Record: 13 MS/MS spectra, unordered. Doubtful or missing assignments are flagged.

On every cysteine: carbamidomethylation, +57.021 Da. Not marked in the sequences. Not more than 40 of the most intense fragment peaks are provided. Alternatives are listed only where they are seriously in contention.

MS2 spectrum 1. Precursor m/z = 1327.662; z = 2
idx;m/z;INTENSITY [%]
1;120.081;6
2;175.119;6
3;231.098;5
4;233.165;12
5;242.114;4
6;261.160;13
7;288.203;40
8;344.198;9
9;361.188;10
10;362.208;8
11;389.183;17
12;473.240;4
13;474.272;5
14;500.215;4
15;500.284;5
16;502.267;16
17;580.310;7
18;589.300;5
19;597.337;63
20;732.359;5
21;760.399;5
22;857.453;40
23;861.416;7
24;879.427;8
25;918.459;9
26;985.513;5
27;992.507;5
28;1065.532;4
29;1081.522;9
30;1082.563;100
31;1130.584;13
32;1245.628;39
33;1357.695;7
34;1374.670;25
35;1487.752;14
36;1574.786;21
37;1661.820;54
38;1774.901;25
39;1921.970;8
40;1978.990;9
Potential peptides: unidentified
Measured neutral mass: 2653.309 Da

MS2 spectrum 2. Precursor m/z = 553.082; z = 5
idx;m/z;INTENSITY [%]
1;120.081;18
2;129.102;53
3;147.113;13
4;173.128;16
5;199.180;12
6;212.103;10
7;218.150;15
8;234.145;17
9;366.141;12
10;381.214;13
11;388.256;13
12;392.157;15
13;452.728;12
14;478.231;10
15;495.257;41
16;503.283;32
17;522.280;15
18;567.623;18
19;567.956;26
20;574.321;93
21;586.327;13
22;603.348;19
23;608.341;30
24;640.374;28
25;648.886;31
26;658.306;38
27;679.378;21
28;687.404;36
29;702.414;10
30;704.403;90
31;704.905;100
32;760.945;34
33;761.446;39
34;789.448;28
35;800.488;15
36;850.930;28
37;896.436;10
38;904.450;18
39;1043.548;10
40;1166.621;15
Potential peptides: no reliable match
Measured neutral mass: 2760.374 Da

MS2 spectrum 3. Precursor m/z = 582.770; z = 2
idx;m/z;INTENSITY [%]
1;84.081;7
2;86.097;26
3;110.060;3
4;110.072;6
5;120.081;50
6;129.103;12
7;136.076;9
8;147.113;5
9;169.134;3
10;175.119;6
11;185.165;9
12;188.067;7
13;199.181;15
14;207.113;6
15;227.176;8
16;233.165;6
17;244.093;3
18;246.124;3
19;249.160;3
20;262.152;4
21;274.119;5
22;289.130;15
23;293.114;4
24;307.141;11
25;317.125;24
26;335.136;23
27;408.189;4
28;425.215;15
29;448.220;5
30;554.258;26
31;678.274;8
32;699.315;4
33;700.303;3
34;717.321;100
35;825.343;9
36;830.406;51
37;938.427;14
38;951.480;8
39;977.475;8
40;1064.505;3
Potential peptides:
1) (ac)-GSFLYEYSR picked at isotope +1, 90%
Calculated monoisotopic mass: 1162.5295 Da | Measured neutral mass: 1163.525 Da (M+1 peak)
Marked peaks: imm. L/I 86.097; imm. F 120.081; imm. Y 136.076; y1 175.119; y2 262.152; int YE 293.114; y3-NH3 408.189; y3 425.215; y4 554.258; y5-H2O 699.315; y5 717.321; y6 830.406; y7 977.475; y8 1064.505

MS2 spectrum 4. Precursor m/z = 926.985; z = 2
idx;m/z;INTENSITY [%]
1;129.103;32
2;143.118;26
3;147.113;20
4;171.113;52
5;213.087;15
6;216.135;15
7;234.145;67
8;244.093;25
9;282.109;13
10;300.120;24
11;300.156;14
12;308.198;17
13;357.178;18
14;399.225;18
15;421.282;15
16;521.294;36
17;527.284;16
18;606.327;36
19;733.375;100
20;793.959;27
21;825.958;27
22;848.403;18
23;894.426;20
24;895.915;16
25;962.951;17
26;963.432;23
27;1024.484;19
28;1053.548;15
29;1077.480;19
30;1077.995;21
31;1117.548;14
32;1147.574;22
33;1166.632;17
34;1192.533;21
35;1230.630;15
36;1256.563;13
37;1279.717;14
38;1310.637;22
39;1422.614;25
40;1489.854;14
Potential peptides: unknown
Measured neutral mass: 1851.955 Da

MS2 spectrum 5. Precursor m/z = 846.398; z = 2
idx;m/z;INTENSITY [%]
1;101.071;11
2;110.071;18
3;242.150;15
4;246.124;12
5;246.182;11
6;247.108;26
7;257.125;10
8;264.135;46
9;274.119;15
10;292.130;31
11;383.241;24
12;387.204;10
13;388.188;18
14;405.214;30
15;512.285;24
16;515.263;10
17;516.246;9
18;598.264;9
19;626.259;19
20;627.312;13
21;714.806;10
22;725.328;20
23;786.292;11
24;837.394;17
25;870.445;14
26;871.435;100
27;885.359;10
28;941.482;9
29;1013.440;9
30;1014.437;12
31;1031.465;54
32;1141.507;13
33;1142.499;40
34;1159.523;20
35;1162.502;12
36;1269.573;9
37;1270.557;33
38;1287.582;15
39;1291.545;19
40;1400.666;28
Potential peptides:
1) QYLQQCPFDEHVK, 99%
Calculated monoisotopic mass: 1690.7773 Da | Measured neutral mass: 1690.781 Da
Marked peaks: a1 101.071; imm. H 110.071; int LQ 242.150; y2 246.182; int QQ 257.125; a2 264.135; b2-H2O 274.119; b2 292.130; y3 383.241; b3-H2O 387.204; b3-NH3 388.188; b3 405.214; y4 512.285; b4-H2O 515.263; int PFDEH 626.259; y5 627.312; b11-H2O++ 714.806; int PFDEHV 725.328; p-H2O++ 837.394; y7 871.435; y8-NH3 1014.437; y8 1031.465; y9-H2O 1141.507; y9-NH3 1142.499; y9 1159.523; b9-H2O 1162.502; y10-H2O 1269.573; y10-NH3 1270.557; y10 1287.582; b10-H2O 1291.545; y11 1400.666

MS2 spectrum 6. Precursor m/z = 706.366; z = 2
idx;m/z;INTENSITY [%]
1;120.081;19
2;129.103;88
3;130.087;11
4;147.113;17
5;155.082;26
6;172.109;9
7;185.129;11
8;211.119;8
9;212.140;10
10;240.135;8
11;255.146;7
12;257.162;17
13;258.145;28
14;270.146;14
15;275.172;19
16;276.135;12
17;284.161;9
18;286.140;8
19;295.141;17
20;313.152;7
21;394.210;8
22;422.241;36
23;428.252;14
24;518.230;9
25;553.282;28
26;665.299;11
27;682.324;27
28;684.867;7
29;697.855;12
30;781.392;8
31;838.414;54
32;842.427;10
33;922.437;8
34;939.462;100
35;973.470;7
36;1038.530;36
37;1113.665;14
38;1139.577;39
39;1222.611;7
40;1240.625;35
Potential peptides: not identified
Measured neutral mass: 1410.717 Da

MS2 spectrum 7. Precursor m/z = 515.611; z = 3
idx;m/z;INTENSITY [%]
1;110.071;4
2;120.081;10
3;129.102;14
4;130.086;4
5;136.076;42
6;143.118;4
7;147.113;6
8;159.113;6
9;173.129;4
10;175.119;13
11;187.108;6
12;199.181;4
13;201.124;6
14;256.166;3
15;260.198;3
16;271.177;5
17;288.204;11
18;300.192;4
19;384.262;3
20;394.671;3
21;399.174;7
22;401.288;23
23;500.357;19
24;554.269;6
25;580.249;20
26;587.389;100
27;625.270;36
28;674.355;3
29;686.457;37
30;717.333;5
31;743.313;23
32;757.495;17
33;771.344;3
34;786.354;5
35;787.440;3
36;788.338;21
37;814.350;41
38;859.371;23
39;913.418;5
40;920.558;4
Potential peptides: unknown
Measured neutral mass: 1543.811 Da

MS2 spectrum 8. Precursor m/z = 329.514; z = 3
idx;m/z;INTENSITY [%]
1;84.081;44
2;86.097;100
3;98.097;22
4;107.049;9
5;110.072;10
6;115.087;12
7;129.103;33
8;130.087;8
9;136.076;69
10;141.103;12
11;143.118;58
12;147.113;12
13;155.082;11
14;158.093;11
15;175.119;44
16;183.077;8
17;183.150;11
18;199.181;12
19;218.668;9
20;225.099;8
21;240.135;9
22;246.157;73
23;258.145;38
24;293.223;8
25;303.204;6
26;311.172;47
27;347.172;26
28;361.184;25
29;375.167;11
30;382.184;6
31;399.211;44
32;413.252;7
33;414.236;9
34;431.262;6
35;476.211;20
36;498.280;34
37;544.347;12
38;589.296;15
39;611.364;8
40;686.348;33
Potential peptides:
1) (ac)-LLQIDN(deam)AR picked at isotope +1, 85%
2) (ac)-LLQ(deam)IDN(deam)AR, 5%
A deamidated peptide is hard to tell from a heavier isotope of the unmodified one.
Calculated monoisotopic mass: 984.5240 Da | Measured neutral mass: 985.520 Da (M+1 peak)
Marked peaks (first sequence): imm. L/I 86.097; y1-NH3 158.093; y1 175.119; y2 246.157; y3 361.184; y4 476.211; y5 589.296

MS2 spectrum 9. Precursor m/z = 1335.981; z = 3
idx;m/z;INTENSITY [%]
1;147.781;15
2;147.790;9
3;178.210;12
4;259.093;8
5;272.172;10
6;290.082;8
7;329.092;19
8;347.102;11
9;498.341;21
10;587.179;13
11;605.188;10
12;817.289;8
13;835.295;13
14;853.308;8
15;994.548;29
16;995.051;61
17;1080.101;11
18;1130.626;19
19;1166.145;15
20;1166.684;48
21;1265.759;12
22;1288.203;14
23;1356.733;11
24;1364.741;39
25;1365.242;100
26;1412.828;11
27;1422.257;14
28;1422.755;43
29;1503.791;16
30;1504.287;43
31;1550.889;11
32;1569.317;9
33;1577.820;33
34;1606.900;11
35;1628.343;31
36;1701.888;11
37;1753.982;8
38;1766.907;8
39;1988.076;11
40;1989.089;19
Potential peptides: no reliable match
Measured neutral mass: 4004.921 Da

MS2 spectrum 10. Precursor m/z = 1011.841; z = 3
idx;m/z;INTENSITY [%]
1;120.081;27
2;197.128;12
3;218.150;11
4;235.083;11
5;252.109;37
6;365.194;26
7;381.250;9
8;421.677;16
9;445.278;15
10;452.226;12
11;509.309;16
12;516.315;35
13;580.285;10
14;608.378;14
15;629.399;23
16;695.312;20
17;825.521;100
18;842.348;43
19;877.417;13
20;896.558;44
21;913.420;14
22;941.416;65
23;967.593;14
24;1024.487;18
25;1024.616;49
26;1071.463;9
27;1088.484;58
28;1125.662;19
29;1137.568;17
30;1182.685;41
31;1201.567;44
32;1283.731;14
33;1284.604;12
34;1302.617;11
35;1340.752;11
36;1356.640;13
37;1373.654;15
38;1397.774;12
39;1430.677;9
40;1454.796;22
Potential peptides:
1) NHLSGADM(ox)VFITAGM(ox)GGGTGTGAAPVIAQVAK picked at isotope +2, 99%
Calculated monoisotopic mass: 3030.4903 Da | Measured neutral mass: 3032.501 Da (M+2 peak)
Marked peaks: imm. F 120.081; int PV 197.128; y2 218.150; b2-NH3 235.083; b2 252.109; b3 365.194; int APVI 381.250; b8++ 421.677; y4 445.278; b4 452.226; int PVIAQ 509.309; y5 516.315; b6 580.285; int PVIAQV 608.378; y6 629.399; b7 695.312; y8 825.521; b8 842.348; b9-CH4SO 877.417; y9 896.558; a9 913.420; b9 941.416; y10 967.593; b10-CH4SO 1024.487; y11 1024.616; b10-NH3 1071.463; b10 1088.484; y12 1125.662; b11-CH4SO 1137.568; y13 1182.685; b11 1201.567; y14 1283.731; b12-H2O 1284.604; b12 1302.617; y15 1340.752; b13 1373.654; y16 1397.774; b14 1430.677; y17 1454.796

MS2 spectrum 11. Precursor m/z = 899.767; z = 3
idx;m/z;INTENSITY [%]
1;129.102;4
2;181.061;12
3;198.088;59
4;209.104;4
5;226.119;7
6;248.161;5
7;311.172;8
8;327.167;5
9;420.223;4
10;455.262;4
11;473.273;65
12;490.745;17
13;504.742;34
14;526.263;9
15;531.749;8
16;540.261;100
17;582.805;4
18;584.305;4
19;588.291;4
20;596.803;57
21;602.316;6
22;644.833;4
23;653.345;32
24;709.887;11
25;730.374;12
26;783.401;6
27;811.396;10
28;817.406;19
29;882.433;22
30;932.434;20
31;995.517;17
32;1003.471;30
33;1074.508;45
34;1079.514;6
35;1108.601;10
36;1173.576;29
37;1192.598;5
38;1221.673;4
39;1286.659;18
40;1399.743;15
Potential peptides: not identified
Measured neutral mass: 2696.279 Da

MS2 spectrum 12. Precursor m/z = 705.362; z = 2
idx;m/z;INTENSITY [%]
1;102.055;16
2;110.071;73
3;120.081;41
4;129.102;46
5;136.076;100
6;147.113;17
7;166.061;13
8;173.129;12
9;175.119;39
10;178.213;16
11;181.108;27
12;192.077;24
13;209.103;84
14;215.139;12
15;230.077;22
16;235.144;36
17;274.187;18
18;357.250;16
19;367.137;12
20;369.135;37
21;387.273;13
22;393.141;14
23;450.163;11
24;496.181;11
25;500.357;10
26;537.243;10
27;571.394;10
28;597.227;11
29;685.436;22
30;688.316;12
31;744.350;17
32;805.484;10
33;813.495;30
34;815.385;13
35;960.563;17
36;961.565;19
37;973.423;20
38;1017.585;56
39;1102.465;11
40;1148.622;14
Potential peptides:
1) (ac)-GEYGFQNALIVR picked at isotope +1, 90%
Calculated monoisotopic mass: 1407.7147 Da | Measured neutral mass: 1408.709 Da (M+1 peak)
Marked peaks: imm. E 102.055; imm. F 120.081; imm. Y 136.076; y1 175.119; y2 274.187; y3 387.273; y4 500.357; y5 571.394; y6 685.436; y7 813.495; y8 960.563; y8 isotope 961.565; y9 1017.585

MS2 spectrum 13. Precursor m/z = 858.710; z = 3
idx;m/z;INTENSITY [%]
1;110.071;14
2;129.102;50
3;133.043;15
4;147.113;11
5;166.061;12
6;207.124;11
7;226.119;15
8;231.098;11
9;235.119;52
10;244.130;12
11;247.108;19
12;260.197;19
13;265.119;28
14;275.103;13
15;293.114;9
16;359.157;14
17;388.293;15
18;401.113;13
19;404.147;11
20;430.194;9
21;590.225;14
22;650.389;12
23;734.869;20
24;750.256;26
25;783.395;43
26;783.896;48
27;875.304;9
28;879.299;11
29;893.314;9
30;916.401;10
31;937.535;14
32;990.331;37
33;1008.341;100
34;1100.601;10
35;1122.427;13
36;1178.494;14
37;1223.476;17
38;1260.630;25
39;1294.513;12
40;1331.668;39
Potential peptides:
1) EECCAKDDPHACYSTVFDKLK picked at isotope +1, 99%
Calculated monoisotopic mass: 2572.1032 Da | Measured neutral mass: 2573.108 Da (M+1 peak)
Marked peaks: imm. H 110.071; y1-H2O 129.102; imm. C(cam) 133.043; y1 147.113; int PH-CO 207.124; a2 231.098; int PH 235.119; int KD 244.130; y2 260.197; int KDD 359.157; y3 388.293; b3-H2O 401.113; int AKDD 430.194; y5 650.389; y12++ 734.869; y13++ 783.395; y13++ isotope 783.896; b7-H2O 875.304; b7 893.314; y8 937.535; b8-H2O 990.331; b8 1008.341; y9 1100.601; y10 1260.630; y11 1331.668

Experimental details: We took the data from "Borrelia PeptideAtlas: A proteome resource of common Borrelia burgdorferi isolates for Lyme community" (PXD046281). Sample origin: Borreliella burgdorferi.